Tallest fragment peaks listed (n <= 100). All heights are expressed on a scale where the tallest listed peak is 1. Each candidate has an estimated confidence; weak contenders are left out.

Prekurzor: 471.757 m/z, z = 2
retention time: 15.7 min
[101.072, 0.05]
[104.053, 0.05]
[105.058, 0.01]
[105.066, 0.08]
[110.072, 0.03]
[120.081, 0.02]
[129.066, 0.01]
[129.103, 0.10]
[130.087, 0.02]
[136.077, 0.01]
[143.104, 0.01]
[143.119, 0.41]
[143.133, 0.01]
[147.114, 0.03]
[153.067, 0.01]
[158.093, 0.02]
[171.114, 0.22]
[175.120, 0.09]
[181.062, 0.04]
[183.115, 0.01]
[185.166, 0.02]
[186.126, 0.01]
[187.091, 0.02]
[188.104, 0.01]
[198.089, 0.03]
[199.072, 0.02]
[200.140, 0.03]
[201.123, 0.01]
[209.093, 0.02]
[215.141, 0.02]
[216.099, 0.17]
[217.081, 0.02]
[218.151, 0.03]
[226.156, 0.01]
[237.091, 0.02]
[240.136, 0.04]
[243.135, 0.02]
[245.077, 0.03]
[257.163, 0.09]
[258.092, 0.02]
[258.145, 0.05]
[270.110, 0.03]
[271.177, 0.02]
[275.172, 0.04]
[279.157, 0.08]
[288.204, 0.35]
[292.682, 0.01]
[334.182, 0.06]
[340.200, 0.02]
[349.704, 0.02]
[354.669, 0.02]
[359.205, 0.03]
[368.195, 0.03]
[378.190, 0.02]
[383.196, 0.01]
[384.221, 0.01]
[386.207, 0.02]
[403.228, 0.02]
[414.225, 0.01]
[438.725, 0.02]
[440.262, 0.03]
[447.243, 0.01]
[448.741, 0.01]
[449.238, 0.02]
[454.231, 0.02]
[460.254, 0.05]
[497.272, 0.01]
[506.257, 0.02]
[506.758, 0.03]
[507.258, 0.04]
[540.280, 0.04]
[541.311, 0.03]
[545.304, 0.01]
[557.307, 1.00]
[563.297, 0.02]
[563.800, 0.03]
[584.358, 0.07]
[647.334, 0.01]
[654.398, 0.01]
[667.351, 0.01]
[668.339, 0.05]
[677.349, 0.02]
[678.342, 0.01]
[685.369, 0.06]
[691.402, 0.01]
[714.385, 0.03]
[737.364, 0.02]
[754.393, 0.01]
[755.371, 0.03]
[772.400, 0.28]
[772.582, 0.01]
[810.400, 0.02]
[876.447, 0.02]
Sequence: GLSQPGDLR - very high
Chemical formula: C39H67N13O14; Cleavages seen: 7 of 8; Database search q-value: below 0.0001; Precursor neutral mass: 941.499 Da
What each peak is:
- 101.072: imm(Q)
- 143.119: a2
- 158.093: y1-NH3
- 171.114: b2
- 175.120: y1
- 183.115: int. LS-H2O
- 188.104: int. SQ-CO
- 198.089: int. SQ-H2O
- 201.123: int. LS
- 216.099: int. SQ
- 240.136: b3-H2O
- 258.145: b3
- 270.110: int. PGD
- 271.177: y2-NH3
- 279.157: y5 2+
- 288.204: y2
- 334.182: y6-H2O 2+
- 368.195: b4-H2O
- 378.190: y7-NH3 2+
- 383.196: int. PGDL
- 386.207: b4
- 403.228: y3
- 460.254: y4
- 540.280: b6
- 557.307: y5
- 667.351: y6-H2O
- 668.339: y6-NH3
- 685.369: y6
- 754.393: y7-H2O
- 755.371: y7-NH3
- 772.400: y7

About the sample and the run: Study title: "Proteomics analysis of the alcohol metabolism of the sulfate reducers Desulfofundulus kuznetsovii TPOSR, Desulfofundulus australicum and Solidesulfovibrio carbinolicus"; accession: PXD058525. The sample was digested using trypsin. Instrument: Orbitrap Exploris 480 (fragmentation by HCD).